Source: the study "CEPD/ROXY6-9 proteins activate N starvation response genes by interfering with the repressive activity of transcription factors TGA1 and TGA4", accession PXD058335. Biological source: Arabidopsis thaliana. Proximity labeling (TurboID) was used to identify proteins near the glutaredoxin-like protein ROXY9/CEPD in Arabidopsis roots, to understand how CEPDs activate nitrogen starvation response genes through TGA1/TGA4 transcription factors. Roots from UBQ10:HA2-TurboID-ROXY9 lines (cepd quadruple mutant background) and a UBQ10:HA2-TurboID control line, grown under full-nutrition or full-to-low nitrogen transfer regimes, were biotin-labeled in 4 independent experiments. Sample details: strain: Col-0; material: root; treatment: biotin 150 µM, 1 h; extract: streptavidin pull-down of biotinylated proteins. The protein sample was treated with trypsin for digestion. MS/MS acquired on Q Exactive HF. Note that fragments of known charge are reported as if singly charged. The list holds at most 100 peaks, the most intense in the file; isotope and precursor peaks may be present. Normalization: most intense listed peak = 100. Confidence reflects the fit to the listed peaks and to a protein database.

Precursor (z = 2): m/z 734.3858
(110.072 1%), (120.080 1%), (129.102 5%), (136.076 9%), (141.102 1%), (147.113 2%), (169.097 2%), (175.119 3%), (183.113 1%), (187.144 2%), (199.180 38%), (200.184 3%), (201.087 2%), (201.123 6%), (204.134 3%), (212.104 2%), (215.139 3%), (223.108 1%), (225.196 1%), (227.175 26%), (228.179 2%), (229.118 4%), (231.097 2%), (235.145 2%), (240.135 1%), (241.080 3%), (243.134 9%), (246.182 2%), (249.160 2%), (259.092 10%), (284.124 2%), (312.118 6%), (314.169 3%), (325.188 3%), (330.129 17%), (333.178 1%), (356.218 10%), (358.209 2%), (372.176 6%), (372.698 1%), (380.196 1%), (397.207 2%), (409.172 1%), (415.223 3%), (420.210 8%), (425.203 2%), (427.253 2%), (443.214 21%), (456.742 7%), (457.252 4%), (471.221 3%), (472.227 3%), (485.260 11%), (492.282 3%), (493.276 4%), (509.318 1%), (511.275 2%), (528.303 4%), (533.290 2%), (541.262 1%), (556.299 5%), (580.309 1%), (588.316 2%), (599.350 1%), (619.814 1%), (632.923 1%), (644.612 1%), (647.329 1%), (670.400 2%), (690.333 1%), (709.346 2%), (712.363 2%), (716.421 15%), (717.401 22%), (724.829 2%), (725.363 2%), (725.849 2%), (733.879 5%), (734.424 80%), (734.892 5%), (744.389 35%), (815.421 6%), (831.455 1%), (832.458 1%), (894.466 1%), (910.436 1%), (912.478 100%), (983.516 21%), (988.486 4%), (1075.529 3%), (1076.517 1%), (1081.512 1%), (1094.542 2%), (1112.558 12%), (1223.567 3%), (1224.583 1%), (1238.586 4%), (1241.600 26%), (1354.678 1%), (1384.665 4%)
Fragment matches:
y1 147.113
y2 333.178
y3 420.210
y4 533.290
y6 744.389
y6 2+ 372.698
y7 815.421
y8 912.478
y8 2+ 456.742
y9 983.516
y10 1112.558
y11 1241.600
y12 1354.678
b2 227.175
b3 356.218
b4 485.260
b5 556.299
y1-H2O 129.102
y8-H2O 894.466
y10-H2O 1094.542
a2 199.180
a5 528.303
int(AP-CO) 141.102
int(AP) 169.097
int(IS-H2O) 183.113
int(EA) 201.087
int(IS) 201.123
int(PN) 212.104
int(IE-CO) 215.139
int(EE-CO) 231.097
int(APA) 240.135
int(EE-H2O) 241.080
int(IE) 243.134
int(EE) 259.092
int(EEA-H2O) 312.118
int(PNI) 325.188
int(EEA) 330.129
int(IEE) 372.176
int(IEEA) 443.214
int(PAPNI) 493.276
int(PAPNIS) 580.309
a2 isotope 200.184
b2 isotope 228.179
Leading candidate: IIEEAPAPNISE[+57.0215]K
How sure: 0.75